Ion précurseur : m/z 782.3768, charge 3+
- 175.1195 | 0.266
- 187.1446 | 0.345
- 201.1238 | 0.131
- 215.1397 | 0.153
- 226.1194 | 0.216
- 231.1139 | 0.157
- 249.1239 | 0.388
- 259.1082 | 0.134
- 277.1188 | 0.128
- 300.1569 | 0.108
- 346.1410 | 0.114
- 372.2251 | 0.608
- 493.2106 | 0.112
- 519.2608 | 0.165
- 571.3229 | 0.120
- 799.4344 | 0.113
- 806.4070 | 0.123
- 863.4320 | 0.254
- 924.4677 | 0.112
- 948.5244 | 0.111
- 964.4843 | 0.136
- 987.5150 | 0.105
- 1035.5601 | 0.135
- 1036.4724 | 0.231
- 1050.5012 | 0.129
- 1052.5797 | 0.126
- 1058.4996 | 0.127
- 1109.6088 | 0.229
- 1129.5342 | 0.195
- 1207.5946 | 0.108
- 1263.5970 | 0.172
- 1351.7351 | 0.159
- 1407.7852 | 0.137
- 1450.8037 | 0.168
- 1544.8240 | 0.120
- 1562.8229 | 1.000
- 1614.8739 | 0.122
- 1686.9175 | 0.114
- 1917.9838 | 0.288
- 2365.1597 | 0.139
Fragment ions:
y3 +PQK	372.23
y4 +M(ox)	519.26
y7 +SSI	806.41
y8 +G	863.43
y9 +T	964.48
b2 +EF	277.12
y8-CH4SO	799.43
y10-CH4SO	987.52
y18-CH4SO	1917.98
b2-H2O	259.11
b3-H2O	346.14
b4-H2O	493.21
b9-H2O	1058.50
b10-H2O	1129.53
a2	249.12
Sequence: EFSFVTLHDAFSTGSSIM(ox)PQK [90%]
PTMs: oxidation on M18
Formula: C105H157N25O34S
Error: +1.7 ppm
Explained intensity: 38%
Bonds covered: 6 of 20
Organism: Streptomyces rimosus

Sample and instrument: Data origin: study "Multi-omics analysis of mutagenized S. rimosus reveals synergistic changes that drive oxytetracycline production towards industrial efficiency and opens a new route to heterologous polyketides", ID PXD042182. The sample under study is from Streptomyces rimosus subsp. rimosus. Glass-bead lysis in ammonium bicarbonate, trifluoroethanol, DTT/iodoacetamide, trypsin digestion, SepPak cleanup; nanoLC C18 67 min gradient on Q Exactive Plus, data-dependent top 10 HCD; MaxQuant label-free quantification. enzyme=trypsin. The peak lists were processed by MaxQuant, which moves fragments of known charge to their 1+ m/z.